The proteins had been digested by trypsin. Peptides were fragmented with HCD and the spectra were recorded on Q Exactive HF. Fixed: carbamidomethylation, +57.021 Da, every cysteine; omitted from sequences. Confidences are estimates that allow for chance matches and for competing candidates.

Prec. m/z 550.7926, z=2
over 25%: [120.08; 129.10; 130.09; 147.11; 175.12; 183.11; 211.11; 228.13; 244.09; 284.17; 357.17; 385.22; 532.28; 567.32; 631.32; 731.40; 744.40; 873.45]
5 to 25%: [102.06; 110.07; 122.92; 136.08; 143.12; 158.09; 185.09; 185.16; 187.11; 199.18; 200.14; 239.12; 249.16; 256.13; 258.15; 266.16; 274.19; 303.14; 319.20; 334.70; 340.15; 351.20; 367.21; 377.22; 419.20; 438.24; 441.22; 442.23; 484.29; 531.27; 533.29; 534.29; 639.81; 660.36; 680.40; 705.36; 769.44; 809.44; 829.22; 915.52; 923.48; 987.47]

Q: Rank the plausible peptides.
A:
* LNEIM[Oxidation]VTHK 99%

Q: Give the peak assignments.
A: 147.11 (y1), 284.17 (y2), 385.22 (y3), 484.29 (y4), 631.32 (y5), 744.40 (y6), 873.45 (y7), 987.47 (y8), 228.13 (b2), 357.17 (b3), 129.10 (y1-H2O), 130.09 (y1-NH3), 266.16 (y2-H2O), 367.21 (y3-H2O), 567.32 (y5-CH4SO), 680.40 (y6-CH4SO), 211.11 (b2-NH3), 340.15 (b3-NH3), 200.14 (a2), 102.06 (E immonium), 110.07 (H immonium)

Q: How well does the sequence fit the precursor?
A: The expected m/z is 550.7921, making the error +1.0 ppm.